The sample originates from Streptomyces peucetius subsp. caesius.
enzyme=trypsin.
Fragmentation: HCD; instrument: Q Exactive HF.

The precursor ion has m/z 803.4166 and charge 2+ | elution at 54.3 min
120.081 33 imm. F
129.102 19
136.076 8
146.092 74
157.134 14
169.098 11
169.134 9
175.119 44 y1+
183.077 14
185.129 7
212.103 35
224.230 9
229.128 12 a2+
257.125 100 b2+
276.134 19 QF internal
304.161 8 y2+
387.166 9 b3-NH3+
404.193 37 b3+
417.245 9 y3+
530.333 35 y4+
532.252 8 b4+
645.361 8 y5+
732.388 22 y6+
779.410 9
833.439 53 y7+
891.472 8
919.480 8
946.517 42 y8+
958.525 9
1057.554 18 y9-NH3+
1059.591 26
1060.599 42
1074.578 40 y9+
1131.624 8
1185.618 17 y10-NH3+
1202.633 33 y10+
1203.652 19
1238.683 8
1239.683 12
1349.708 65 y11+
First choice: (+57.02)-AQFQQLTSDLLER
Match confidence: moderate, 70%
Close rivals: something else (very low, 30%)
Neutral mass: 1604.819 Da